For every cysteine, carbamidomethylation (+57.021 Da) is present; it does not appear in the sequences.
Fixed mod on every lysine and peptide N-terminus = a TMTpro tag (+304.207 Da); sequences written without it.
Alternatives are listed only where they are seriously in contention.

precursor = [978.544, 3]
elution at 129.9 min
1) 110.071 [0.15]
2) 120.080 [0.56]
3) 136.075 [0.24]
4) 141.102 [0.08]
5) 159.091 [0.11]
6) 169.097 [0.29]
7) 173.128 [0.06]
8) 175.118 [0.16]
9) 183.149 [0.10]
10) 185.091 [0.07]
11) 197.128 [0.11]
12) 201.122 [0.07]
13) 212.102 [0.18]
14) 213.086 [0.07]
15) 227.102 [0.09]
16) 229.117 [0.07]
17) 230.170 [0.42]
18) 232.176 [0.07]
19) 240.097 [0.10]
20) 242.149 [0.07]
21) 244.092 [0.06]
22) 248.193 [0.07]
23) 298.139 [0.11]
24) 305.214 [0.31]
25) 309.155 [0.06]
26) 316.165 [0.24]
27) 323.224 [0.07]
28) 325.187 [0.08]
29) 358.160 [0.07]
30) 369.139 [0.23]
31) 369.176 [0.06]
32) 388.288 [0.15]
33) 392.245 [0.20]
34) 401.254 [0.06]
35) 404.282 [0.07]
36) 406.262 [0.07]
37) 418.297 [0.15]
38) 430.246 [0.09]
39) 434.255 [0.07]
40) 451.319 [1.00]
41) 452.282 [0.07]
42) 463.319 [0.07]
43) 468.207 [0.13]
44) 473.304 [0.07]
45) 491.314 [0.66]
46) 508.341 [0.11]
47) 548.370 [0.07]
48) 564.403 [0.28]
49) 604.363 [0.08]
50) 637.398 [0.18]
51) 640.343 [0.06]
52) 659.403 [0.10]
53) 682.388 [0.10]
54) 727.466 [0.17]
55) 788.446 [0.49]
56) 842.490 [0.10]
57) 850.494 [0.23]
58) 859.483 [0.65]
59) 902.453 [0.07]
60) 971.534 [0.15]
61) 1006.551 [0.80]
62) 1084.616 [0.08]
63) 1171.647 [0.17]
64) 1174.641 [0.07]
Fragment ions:
451.319  y1
564.403  y2
727.466  y3
842.490  y4
971.534  y5
1084.616  y6
1171.647  y7
392.245  b1
491.314  b2
659.403  b4
788.446  b5
859.483  b6
1006.551  b7
1174.641  b9
473.304  b2-H2O
463.319  a2
141.102  internal PA-CO
169.097  internal PA
173.128  internal TV-CO
197.128  internal VP
201.122  internal TV
242.149  internal LQ
298.139  internal PAE
316.165  internal AFP
358.160  internal LED
369.176  internal PAEA
120.080  Imm-F
136.075  Imm-Y
305.214  whole tag
Best candidate: SVPAEAFPAFLQTVSLEDYLK (high)
Calculated mass: 2932.6083 Da
Matched intensity: 65%
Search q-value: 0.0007
Measured neutral mass: 2932.610 Da

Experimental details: In terms of species, the sample is from Mus musculus. The sample: material: chondrocytes; extract: total protein (unenriched); fraction: 12. Protease: trypsin. Instrument | Orbitrap Fusion Lumos.